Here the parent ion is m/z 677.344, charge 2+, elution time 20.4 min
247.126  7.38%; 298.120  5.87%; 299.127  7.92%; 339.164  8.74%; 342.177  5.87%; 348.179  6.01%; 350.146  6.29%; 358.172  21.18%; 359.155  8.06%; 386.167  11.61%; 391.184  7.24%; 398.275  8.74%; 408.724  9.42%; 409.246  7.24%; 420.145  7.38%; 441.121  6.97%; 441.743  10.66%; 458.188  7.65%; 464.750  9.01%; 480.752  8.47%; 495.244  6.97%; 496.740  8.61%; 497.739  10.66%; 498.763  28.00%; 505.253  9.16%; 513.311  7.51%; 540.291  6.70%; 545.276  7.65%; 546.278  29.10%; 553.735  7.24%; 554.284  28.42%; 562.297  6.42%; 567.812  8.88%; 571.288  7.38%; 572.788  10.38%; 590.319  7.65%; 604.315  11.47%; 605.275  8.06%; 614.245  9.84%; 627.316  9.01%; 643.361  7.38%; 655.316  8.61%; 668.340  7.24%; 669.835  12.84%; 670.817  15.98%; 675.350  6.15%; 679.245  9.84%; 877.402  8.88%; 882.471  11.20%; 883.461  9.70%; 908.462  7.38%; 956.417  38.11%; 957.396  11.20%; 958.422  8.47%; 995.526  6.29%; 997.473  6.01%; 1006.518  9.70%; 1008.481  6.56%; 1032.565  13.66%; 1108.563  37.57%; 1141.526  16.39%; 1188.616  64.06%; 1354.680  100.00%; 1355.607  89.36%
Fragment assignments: [(247.13, "y2"), (348.18, "y3"), (956.42, "y8"), (1141.53, "y10"), (398.28, "b4"), (1006.52, "b9"), (554.28, "b10 2+"), (495.24, "b9-NH3 2+"), (545.28, "b10-H2O 2+"), (1188.62, "b11-H2O"), (668.34, "prec-H2O 2+"), (350.15, "int(PDH)")]
Peptide call: VLGKPDHC[Carbamidomethyl]VTVE
Confidence: uncertain, 50%
Neutral mass: 1352.673 Da

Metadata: The biological source of the sample is Caulobacter vibrioides NA1000. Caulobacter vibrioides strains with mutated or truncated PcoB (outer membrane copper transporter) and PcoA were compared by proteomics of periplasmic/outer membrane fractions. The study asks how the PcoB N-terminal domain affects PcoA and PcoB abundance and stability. Experimental condition: strain: NA1000; medium: PYE. Protein cleavage by trypsin. Measured on timsTOF Pro.